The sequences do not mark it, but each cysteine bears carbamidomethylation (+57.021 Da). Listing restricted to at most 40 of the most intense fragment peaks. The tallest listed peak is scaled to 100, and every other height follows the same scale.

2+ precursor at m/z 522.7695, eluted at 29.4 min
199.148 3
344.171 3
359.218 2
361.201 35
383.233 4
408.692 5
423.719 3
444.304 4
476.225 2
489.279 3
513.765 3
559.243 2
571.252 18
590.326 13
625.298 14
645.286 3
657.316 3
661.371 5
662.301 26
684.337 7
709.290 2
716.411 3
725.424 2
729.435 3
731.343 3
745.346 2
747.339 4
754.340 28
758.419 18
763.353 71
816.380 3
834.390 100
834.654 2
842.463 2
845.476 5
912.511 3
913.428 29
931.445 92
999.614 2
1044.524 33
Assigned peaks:
mz,ion
361.201,y2 +WR
476.225,y3 +D
662.301,y4 +W
763.353,y5 +T
834.390,y6 +A
931.445,y7 +P
383.233,b4
684.337,b6 +WD
344.171,y2-NH3
645.286,y4-NH3
745.346,y5-H2O
816.380,y6-H2O
408.692,y6-H2O++
913.428,y7-H2O
513.765,prec-H2O++
1044.524,prec
571.252,internal PATWD
Plausible peptides:
1. LPATWDWR: 0.99
Elemental formula: C50H69N13O12
Calculated mass: 1043.5189 Da
Matched intensity: 77%
Backbone bonds with an ion: 6 of 7
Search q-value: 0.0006
Neutral mass: 1043.524 Da
Specificity: one end was not made by the enzyme
Residues the ladder does not order: W7-R8

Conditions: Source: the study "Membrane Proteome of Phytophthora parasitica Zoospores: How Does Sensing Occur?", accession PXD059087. The material is from Phytophthora nicotianae. Experimental condition: material: zoospore cell body membrane fraction; time: zoospore stage; medium: V8 liquid medium, then 2% water agar for 7 days, zoospores released in water; extract: membrane-enriched (Mem-PER), SDS-PAGE gel band in-gel tryptic digest. The protease here was trypsin. These spectra were measured on timsTOF Pro.